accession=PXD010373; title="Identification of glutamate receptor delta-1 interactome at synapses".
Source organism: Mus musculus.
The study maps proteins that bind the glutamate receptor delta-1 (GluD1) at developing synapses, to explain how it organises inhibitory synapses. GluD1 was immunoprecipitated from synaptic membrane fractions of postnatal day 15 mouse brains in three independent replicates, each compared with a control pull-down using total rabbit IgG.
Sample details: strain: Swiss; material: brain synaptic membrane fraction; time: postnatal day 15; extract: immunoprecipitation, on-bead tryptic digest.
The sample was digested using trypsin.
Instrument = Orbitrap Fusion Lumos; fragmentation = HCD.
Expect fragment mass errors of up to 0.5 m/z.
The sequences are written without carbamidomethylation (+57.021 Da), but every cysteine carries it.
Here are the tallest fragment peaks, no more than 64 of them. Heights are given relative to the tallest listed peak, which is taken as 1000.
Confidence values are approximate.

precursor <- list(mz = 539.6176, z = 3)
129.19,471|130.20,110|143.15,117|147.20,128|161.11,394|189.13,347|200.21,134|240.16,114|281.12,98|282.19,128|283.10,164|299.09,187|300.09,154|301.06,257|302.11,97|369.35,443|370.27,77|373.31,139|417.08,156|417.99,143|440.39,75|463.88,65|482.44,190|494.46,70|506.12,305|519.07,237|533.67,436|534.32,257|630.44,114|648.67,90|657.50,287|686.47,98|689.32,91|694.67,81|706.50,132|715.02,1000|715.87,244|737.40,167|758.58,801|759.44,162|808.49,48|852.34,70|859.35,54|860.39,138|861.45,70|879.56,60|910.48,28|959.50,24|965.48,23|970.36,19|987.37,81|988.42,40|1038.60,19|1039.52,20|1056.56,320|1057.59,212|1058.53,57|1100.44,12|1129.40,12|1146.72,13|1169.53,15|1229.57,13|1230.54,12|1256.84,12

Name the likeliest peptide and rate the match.
TSDEKPVDDIEKIK
Certainty: very high, 99%

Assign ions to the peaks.
129.19 [y_1-H2O], 147.20 [y_1], 161.11 [a_2], 189.13 [b_2], 281.12 [b_5 2+], 373.31 [y_6 2+], 494.46 [b_9 2+], 506.12 [y_13 3+], 533.67 [precursor-H2O 3+], 630.44 [y_5], 657.50 [y_11 2+], 715.02 [y_12 2+], 758.58 [y_13 2+], 860.39 [y_7], 861.45 [y_7 isotope], 959.50 [y_8], 987.37 [b_9], 988.42 [b_9 isotope], 1039.52 [y_9-NH3], 1056.56 [y_9], 1057.59 [y_9 isotope], 1100.44 [b_10], 1229.57 [b_11], 1230.54 [b_11 isotope]